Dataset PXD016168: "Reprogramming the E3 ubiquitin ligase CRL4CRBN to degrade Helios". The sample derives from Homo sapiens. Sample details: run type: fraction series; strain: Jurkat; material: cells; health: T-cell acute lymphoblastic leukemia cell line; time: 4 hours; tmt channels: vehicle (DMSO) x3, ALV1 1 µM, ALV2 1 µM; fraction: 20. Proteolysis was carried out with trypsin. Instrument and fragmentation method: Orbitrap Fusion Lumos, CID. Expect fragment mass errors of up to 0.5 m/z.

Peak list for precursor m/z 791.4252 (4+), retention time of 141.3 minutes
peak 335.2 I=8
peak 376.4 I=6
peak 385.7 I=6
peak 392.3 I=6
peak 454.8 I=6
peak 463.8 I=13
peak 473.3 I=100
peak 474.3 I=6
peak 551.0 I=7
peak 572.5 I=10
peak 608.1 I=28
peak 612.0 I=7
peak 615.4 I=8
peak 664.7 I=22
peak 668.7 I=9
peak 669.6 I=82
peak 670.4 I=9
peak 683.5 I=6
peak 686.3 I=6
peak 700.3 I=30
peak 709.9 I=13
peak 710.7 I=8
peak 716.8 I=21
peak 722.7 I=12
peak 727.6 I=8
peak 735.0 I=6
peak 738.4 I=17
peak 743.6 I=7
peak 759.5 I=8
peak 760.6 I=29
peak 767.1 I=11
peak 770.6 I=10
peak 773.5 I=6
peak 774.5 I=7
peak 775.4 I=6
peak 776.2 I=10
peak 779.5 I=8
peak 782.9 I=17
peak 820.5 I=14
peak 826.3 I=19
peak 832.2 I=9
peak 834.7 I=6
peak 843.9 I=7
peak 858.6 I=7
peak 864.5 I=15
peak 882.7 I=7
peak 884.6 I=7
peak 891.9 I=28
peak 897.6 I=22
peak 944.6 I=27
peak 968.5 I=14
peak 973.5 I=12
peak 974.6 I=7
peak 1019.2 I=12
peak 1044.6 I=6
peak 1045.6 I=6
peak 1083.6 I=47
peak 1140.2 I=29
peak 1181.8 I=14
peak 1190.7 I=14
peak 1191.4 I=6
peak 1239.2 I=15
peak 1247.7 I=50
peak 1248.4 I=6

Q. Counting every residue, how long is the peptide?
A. 26 amino acid residues.

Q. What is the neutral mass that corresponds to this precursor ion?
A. Evaluating 4 × (m/z − 1.00728) gives 3161.672 Da.

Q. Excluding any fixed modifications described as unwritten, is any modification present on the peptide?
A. Yes, it bears a TMT 6/10/11-plex tag on the N-terminus and a TMT 6/10/11-plex tag on K26.

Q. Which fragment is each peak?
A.
m/z 473.3: y2 or b3
m/z 669.6: y4
m/z 1247.7: b22++
m/z 1083.6: b19++
m/z 1140.2: b20++
m/z 944.6: b8
m/z 1181.8: b21-H2O++ or a11
m/z 968.5: b17++ or y15-H2O++
m/z 1190.7: b21++
m/z 1019.2: b18++
m/z 572.5: y3
m/z 770.6: b6
m/z 670.4: y4 isotope
m/z 335.2: y4++
m/z 858.6: y13++
m/z 884.6: y6
m/z 683.5: b5
m/z 376.4: y1
m/z 392.3: y5++

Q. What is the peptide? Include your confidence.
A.
  [TMT6plex]-GSVPLSSSPPATHFPDETEITNPVPK[TMT6plex] (0.99)